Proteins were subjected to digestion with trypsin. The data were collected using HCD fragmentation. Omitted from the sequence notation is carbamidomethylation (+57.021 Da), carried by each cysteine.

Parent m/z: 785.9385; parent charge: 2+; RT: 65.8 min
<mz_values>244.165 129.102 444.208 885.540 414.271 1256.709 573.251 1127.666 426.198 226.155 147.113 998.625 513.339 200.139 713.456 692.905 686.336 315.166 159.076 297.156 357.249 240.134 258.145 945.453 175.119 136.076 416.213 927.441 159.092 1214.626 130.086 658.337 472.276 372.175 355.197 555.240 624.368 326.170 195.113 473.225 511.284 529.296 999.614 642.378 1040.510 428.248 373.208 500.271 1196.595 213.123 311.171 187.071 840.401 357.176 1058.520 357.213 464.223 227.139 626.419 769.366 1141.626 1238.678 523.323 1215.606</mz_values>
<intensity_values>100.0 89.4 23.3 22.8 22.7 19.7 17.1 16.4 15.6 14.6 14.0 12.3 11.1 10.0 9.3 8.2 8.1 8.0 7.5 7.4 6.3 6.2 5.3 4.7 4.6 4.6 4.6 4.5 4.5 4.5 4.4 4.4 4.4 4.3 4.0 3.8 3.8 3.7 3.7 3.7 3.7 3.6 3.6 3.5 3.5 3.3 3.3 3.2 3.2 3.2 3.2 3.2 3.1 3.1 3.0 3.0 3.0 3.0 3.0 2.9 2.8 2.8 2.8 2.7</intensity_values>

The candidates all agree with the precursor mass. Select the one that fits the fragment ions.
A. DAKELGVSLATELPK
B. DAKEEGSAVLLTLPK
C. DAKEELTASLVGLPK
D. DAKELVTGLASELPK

Option C. How many b and y ions does each candidate match? 10 for A, 12 for B, 20 for C and 10 for D.

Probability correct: 99%
Annotation:
m/z 129.102: y1-H2O+
m/z 130.086: y1-NH3+
m/z 147.113: y1+
m/z 159.076: a2+
m/z 187.071: b2+
m/z 200.139: int(AK)
m/z 226.155: y2-H2O+
m/z 227.139: y2-NH3+
m/z 240.134: int(KE-H2O)
m/z 244.165: y2+
m/z 258.145: int(KE)
m/z 297.156: b3-H2O+
m/z 315.166: b3+
m/z 357.213: int(SLVG)
m/z 357.249: y3+
m/z 372.175: int(EEL)
m/z 373.208: int(LTAS)
m/z 414.271: y4+
m/z 416.213: a4+
m/z 426.198: b4-H2O+
m/z 444.208: b4+
m/z 464.223: b9-H2O++
m/z 473.225: b9++
m/z 500.271: int(KEEL)
m/z 513.339: y5+
m/z 555.240: b5-H2O+
m/z 573.251: b5+
m/z 626.419: y6+
m/z 658.337: a6+
m/z 686.336: b6+
m/z 692.905: y13++
m/z 713.456: y7+
m/z 769.366: b7-H2O+
m/z 840.401: b8-H2O+
m/z 885.540: y9+
m/z 927.441: b9-H2O+
m/z 945.453: b9+
m/z 998.625: y10+
m/z 1127.666: y11+
m/z 1214.626: b12+
m/z 1256.709: y12+